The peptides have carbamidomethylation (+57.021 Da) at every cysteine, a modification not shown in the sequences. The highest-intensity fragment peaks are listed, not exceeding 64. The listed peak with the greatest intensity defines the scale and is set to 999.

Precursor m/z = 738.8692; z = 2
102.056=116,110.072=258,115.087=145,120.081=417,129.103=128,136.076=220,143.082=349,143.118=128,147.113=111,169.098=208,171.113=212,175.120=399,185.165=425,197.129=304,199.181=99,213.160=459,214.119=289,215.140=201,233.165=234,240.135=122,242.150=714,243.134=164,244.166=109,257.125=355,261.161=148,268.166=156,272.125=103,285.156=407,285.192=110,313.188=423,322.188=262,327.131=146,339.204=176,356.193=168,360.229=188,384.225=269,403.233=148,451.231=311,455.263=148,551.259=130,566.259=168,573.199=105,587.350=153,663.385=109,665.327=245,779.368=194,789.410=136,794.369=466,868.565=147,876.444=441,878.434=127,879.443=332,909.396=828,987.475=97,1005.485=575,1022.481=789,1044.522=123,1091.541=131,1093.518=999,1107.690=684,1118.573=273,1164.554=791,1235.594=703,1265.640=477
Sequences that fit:
* AAVAAALDEVDEFR, confident
PTMs: none; Elemental formula: C64H101N17O23; Error: -1.2 ppm; Bond coverage: 12 of 13; Protein: Zinc uptake regulation protein (zur2, A0ABY3Z826); Protein positions: 17-30
Assignments: 102.056 E immonium | 115.087 a2 | 120.081 F immonium | 143.082 b2 | 143.118 internal AV-CO | 171.113 internal AV | 175.120 y1 | 214.119 internal AAA | 242.150 b3 | 285.192 a4 | 313.188 b4 | 322.188 y2 | 384.225 b5 | 451.231 y3 | 455.263 b6 | 566.259 y4 | 665.327 y5 | 794.369 y6 | 909.396 y7 | 1022.481 y8 | 1093.518 y9 | 1164.554 y10 | 1235.594 y11

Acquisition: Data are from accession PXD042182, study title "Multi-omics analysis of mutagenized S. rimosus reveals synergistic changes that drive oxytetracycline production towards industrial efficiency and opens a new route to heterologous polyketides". The specimen is from Streptomyces rimosus subsp. rimosus. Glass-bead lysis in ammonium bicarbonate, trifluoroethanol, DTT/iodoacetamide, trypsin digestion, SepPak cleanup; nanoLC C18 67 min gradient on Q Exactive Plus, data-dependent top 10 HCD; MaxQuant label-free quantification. The protein sample was treated with trypsin for digestion. Fragments with a clear isotope pattern were recalculated as singly charged ions.